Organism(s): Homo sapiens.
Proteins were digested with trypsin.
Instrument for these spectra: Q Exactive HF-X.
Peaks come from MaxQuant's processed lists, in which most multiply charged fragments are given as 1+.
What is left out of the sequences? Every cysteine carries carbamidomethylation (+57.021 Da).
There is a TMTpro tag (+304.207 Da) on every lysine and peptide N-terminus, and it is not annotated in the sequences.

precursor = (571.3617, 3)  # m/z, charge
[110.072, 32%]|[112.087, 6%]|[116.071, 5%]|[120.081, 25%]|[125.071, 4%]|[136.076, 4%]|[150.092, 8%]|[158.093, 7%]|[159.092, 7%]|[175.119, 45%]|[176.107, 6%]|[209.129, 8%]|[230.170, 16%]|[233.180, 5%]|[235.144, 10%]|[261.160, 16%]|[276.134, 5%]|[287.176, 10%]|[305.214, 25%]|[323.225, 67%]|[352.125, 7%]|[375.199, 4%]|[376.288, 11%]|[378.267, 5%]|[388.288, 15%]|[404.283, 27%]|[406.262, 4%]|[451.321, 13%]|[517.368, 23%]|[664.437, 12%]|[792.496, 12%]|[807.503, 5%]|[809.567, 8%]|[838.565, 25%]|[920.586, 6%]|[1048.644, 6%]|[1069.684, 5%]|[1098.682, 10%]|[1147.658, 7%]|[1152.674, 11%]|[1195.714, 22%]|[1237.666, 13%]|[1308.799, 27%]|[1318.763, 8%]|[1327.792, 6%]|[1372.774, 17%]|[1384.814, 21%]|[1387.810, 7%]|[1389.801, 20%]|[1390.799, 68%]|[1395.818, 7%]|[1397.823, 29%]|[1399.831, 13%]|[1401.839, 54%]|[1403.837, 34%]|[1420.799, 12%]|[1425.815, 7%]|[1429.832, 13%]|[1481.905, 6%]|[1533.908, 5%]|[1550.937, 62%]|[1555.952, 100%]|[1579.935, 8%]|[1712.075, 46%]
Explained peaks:
m/z 175.119: y(1)
m/z 375.199: y(3)
m/z 807.503: y(4)
m/z 920.586: y(5)
m/z 1048.644: y(6)
m/z 1195.714: y(7)
m/z 1308.799: y(8)
m/z 404.283: b(1)
m/z 517.368: b(2)
m/z 664.437: b(3)
m/z 792.496: b(4)
m/z 158.093: y(1)-NH3
m/z 376.288: a(1)
m/z 1712.075: precursor
m/z 112.087: imm R-NH3
m/z 120.081: imm F
m/z 305.214: tag ion
Peptide call: VIFQLKAER
Est. probability: 0.99
Also possible: none
Elemental formula: C67[13C]14H136N16[15N]4O19; Theoretical neutral mass: 1711.0642 Da; Intensity explained: 27%; Bond coverage: 7 of 8; Measured neutral mass: 1711.063 Da; Residues whose order the peaks leave open: A7-E8